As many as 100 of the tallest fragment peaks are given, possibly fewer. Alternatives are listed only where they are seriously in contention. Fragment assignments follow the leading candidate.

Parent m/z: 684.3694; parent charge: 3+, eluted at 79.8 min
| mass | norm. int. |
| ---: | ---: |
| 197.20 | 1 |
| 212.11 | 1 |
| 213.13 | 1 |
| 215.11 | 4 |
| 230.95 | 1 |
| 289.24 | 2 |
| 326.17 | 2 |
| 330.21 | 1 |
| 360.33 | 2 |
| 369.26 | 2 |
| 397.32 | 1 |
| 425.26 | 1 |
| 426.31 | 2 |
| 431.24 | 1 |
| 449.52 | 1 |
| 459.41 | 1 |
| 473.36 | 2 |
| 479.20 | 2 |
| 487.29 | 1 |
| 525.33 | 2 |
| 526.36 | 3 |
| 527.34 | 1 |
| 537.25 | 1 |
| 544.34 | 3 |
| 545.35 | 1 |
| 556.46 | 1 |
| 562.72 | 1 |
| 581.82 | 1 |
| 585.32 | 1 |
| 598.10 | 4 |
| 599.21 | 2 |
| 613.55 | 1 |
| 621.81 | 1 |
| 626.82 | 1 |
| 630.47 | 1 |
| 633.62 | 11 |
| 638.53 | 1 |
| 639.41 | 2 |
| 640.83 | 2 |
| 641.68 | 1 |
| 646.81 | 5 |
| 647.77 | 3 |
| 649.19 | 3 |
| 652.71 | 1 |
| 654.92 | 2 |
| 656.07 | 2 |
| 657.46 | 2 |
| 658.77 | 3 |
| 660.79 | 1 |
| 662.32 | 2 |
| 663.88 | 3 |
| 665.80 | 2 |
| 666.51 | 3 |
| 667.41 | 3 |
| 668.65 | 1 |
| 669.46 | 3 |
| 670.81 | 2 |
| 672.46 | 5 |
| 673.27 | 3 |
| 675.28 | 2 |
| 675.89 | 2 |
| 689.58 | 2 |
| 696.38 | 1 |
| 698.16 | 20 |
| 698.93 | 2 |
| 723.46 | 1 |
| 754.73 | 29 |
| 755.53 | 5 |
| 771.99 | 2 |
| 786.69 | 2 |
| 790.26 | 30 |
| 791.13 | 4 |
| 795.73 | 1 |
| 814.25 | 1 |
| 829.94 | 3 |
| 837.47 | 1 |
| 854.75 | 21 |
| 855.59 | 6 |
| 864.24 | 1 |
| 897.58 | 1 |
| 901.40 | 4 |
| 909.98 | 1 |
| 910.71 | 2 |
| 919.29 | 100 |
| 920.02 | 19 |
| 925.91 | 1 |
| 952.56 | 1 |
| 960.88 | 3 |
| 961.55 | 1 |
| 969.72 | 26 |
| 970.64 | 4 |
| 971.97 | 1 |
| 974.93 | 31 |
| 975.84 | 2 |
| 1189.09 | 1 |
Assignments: y2 +NR 289.24; y3 +H 426.31; y10^2+ 598.10; y11^2+ +A 633.62; y12^2+ +E 698.16; y13^2+ +I 754.73; y14^2+ +A 790.26; y15^2+ +E 854.75; y16^2+ +E 919.29; y17^2+ +T 969.72; b2 +LT 215.11; b5 +EEA 544.34; b6 +I 657.46; b3-H2O 326.17; b6-H2O 639.41; b5 13C 545.35
Interpretation: LTEEAIEAALLC(+57.02)VLVHNR (confidence 0.99)
Modified residues: carbamidomethylation on C12
Elemental formula: C89H151N25O28S
Calculated mass: 2050.0881 Da
Error: -0.8 ppm
Bond coverage: 10 of 17
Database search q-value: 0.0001
From protein: Uncharacterized protein (Tb11.18.0009, Q386U1)
Position in protein: 453-470
Protein's organism: Trypanosoma brucei
Measured neutral mass: 2050.086 Da
Stretches of unproven order: A9-V15, N17-R18

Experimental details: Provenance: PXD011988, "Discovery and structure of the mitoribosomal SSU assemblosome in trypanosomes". In terms of species, the sample is from Trypanosoma brucei brucei TREU927. Recorded for this sample: strain: TREU927; material: affinity-purified mitoribosomal small subunit assembly intermediate. The peptides come from proteins digested with trypsin. Note that the instrument was LTQ Orbitrap Elite. Fragment masses are of low resolution, good to about 0.5 m/z.